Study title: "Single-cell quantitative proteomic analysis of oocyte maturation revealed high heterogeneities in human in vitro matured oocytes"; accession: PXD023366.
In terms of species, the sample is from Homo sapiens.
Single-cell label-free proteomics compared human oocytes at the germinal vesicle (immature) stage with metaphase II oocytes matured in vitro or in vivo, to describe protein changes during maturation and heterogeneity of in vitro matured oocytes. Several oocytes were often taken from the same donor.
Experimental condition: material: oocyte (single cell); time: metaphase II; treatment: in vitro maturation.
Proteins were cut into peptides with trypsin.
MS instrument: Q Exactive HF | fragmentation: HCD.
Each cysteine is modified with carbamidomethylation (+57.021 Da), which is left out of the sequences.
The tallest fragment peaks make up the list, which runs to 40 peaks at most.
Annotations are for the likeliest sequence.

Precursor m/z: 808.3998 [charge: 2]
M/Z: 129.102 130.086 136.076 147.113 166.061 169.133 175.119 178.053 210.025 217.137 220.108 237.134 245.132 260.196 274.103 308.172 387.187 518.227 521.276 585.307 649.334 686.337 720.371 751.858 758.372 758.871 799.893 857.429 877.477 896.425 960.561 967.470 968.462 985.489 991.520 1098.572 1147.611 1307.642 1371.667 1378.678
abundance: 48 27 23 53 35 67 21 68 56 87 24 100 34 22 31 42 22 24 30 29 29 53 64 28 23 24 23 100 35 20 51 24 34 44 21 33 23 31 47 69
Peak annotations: y1 at 147.113, y2 at 260.196, y4 at 521.276, y5 at 649.334, y6 at 720.371, y7 at 857.429, y8 at 985.489, y9 at 1098.572, y10++ at 585.307, y12 at 1371.667, y12++ at 686.337, y13++ at 751.858, b2 at 245.132, b5 at 518.227, b8 at 896.425, b9 at 967.470, y1-H2O at 129.102, y1-NH3 at 130.086, y8-NH3 at 968.462, a2 at 217.137, prec-NH3++ at 799.893, internal SDA at 274.103, internal SDAL at 387.187
Rank 1: LMSDALQHAQCTLK
Confidence in the match: 99%
Not ruled out: none
PTMs: only the fixed ones
Calculated mass: 1614.7858 Da
Bonds covered: 11 of 13
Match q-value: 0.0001
Organism: Homo sapiens
Observed mass: 1614.785 Da
Order not shown by the fragments: S3-D4, C11-T12